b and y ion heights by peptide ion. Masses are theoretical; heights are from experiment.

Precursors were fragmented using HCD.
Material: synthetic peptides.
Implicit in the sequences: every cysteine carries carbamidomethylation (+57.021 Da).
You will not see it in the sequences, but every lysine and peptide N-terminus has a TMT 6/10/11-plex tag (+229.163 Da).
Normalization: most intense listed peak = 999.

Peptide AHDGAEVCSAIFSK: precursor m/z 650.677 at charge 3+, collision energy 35
- 277.15/20 <b3++>
- 301.21/20 <b1>
- 305.66/170 <b4++>
- 341.18/280 <b5++>
- 376.28/340 <y1>
- 405.70/999 <b6++>
- 438.27/60 <b2>
- 455.24/480 <b7++>
- 463.31/599 <y2>
- 535.25/200 <b8++>
- 553.29/100 <b3>
- 578.77/120 <b9++>
- 610.38/959 <y3>
- 614.28/60 <b10++>
- 670.83/10 <b11++>
- 681.35/110 <b5>
- 723.46/350 <y4>
- 794.50/140 <y5>
- 810.39/270 <b6>
- 881.53/150 <y6>
- 909.46/200 <b7>
- 1041.56/80 <y7>
- 1069.49/20 <b8>
- 1140.63/10 <y8>
- 1227.56/40 <b10>

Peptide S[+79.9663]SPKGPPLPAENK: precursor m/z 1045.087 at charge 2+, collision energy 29
- 376.28/310 <y1>
- 397.17/140 <b1>
- 484.20/40 <b2>
- 490.32/330 <y2>
- 619.36/130 <y3>
- 700.39/30 <b9++>
- 787.45/999 <y5>
- 803.49/749 <y11++>
- 847.01/649 <y12++>
- 857.45/80 <b12++>
- 900.54/60 <y6>
- 938.51/80 <b4>
- 997.59/110 <y7>
- 1094.64/500 <y8>
- 1151.66/330 <y9>
- 1302.72/70 <b8>
- 1605.97/190 <y11>

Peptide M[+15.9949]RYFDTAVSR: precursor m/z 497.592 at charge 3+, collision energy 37
- 175.12/420 <y1>
- 262.15/120 <y2>
- 267.16/30 <b2++>
- 361.22/190 <y3>
- 432.26/340 <y4>
- 479.74/90 <y8++>
- 530.26/40 <b6++>
- 533.31/999 <b2>
- 557.79/230 <y9++>
- 565.78/50 <b7++>
- 648.33/450 <y6>
- 795.40/210 <y7>
- 958.46/150 <y8>

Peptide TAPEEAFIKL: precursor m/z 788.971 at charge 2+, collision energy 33
- 331.22/519 <b1>
- 402.26/999 <b2>
- 489.36/370 <y2>
- 499.31/10 <b3>
- 588.35/30 <y8++>
- 602.44/180 <y3>
- 623.87/20 <y9++>
- 628.35/130 <b4>
- 723.42/579 <b9++>
- 749.51/160 <y4>
- 820.55/160 <y5>
- 828.43/140 <b6>
- 949.59/90 <y6>
- 975.50/140 <b7>
- 1078.63/40 <y7>
- 1088.58/130 <b8>
- 1175.69/460 <y8>
- 1246.72/150 <y9>

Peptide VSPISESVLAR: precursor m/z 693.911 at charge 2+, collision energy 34
- 175.12/699 <y1>
- 246.16/70 <y2>
- 329.24/999 <b1>
- 359.24/60 <y3>
- 416.27/679 <b2>
- 458.31/40 <y4>
- 486.28/20 <y9++>
- 513.32/20 <b3>
- 529.80/20 <y10++>
- 545.34/350 <y5>
- 626.41/230 <b4>
- 674.38/50 <y6>
- 713.44/100 <b5>
- 761.42/130 <y7>
- 842.48/160 <b6>
- 874.50/40 <y8>
- 929.51/180 <b7>
- 971.55/420 <y9>
- 1028.58/200 <b8>
- 1058.58/619 <y10>
- 1141.67/90 <b9>
- 1212.70/90 <b10>